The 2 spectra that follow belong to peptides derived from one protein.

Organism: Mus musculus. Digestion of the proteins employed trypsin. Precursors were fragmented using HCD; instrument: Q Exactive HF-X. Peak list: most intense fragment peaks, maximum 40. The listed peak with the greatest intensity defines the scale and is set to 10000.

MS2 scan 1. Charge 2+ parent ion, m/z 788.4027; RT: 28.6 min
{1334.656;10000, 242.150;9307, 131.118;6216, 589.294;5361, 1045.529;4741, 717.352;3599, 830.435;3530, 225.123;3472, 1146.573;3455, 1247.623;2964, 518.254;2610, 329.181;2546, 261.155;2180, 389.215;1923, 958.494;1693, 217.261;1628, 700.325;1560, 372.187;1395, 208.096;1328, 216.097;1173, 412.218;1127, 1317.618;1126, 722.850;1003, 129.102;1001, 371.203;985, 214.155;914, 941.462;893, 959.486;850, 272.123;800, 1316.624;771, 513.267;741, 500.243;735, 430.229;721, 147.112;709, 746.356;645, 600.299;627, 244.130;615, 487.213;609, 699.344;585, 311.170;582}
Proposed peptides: {"LQSTTSQLQAEQNK": "99%"}
Matched peaks: 147.112 = y1, 261.155 = y2, 389.215 = y3, 518.254 = y4, 589.294 = y5, 717.352 = y6, 830.435 = y7, 958.494 = y8, 1045.529 = y9, 1146.573 = y10, 1247.623 = y11, 1334.656 = y12, 242.150 = b2, 329.181 = b3, 430.229 = b4, 129.102 = y1-H2O, 244.130 = y2-NH3, 371.203 = y3-H2O, 372.187 = y3-NH3, 500.243 = y4-H2O, 699.344 = y6-H2O, 700.325 = y6-NH3, 941.462 = y8-NH3, 1317.618 = y12-NH3, 722.850 = y13-H2O^2, 225.123 = b2-NH3, 311.170 = b3-H2O, 412.218 = b4-H2O, 513.267 = b5-H2O, 600.299 = b6-H2O, 214.155 = a2, 216.097 = internal QS

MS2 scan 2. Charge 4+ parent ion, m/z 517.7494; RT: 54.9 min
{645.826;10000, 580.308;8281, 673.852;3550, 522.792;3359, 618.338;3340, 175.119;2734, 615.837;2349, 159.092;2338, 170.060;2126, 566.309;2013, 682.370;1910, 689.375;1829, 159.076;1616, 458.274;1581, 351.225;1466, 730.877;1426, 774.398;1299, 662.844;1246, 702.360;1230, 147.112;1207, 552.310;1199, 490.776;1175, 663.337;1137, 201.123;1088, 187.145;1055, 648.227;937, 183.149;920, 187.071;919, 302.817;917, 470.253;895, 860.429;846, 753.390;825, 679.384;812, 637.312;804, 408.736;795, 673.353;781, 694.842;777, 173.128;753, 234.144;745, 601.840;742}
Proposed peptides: {"GEYGNSGIMDEVDELRKR": "99%"}
Matched peaks: 175.119 = y1, 351.225 = y5^2, 408.736 = y6^2, 458.274 = y7^2, 522.792 = y8^2, 580.308 = y9^2, 645.826 = y10^2, 702.360 = y11^2, 730.877 = y12^2, 774.398 = y13^2, 187.071 = b2, 637.312 = y10-NH3^2, 648.227 = b7-NH3, 159.076 = a2

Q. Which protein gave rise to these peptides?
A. Filamin A-interacting protein 1-like (Filip1l, Q6P6L0).

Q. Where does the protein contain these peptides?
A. GEYGNSGIMDEVDELRKR (359-376), LQSTTSQLQAEQNK (516-529).

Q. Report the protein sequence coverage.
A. 32 of 1131 residues covered (3%).